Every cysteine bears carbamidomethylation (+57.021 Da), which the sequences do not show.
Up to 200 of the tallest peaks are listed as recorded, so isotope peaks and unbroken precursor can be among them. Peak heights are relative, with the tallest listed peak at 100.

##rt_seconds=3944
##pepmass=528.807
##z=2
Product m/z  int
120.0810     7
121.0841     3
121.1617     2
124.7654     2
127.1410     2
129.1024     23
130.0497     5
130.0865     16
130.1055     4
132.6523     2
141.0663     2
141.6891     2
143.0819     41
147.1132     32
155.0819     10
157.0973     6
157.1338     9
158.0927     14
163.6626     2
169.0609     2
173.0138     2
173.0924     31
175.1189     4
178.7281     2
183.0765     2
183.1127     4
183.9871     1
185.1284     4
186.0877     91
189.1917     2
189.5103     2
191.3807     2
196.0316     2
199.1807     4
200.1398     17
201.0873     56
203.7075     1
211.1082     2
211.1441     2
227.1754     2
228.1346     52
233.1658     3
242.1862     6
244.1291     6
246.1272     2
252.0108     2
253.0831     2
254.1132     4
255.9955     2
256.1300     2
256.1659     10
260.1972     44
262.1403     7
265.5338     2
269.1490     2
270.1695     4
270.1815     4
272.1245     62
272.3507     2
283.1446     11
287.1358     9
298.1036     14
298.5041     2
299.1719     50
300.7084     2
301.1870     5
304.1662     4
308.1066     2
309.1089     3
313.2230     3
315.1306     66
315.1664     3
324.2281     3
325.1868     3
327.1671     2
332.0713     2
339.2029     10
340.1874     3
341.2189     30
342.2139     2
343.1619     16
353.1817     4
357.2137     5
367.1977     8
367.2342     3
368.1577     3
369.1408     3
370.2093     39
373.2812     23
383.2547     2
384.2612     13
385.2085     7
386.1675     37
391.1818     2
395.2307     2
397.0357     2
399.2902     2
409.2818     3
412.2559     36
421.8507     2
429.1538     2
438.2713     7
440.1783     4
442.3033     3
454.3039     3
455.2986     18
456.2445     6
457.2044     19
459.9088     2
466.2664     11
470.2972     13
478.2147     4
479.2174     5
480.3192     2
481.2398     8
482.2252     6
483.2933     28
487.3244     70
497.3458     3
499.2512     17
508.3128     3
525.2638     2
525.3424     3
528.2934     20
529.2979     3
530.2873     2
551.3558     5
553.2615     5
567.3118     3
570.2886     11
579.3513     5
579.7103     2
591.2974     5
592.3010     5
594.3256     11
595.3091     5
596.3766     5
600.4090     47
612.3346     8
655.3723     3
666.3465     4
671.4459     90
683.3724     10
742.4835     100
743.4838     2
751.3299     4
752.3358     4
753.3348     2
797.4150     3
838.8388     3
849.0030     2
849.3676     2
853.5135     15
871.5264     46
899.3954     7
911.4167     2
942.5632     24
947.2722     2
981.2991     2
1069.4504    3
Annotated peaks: y1 +K at 147.1132 | y2 +L at 260.1972 | y3 +I at 373.2812 | y4 +N at 487.3244 | y5 +I at 600.4090 | y5++ at 300.7084 | y6 +A at 671.4459 | y7 +A at 742.4835 | y8 +E at 871.5264 | y9 +A at 942.5632 | b2 +[Carbamyl]-AA at 186.0877 | b3 +E at 315.1306 | b4 +A at 386.1675 | b5 +A at 457.2044 | b6 +I at 570.2886 | b8 +NI at 797.4150 | y1-H2O at 129.1024 | y1-NH3 at 130.0865 | y2-H2O at 242.1862 | y4-NH3 at 470.2972 | y8-H2O at 853.5135 | b4-H2O at 368.1577 | a2 at 158.0927 | a3 at 287.1358 | internal AA at 143.0819 | internal AI-CO at 157.1338 | internal AE-CO at 173.0924 | internal AE-H2O at 183.0765 | internal AI at 185.1284 | internal IL-CO at 199.1807 | internal IN-CO at 200.1398 | internal AE at 201.0873 | internal IL at 227.1754 | internal IN at 228.1346 | internal AEA-H2O at 254.1132 | internal AAI at 256.1659 | internal AEA at 272.1245 | internal AIN at 299.1719 | internal INI at 341.2189 | internal AEAA at 343.1619 | internal AAIN at 370.2093 | internal EAAI at 385.2085 | internal AINI at 412.2559 | internal INIL at 454.3039 | y1-H2O iso1 at 130.1055 | y7 iso1 at 743.4838
Possible identities: {"[Carbamyl]-AAEAAINILK": "confident"}
Elemental formula: C46H81N13O15 | Calculated mass: 1055.5975 Da | Bonds covered: 9 of 9 | Organism: Homo sapiens

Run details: Source organism: Homo sapiens. Digested with trypsin. Ion dissociation was performed by HCD.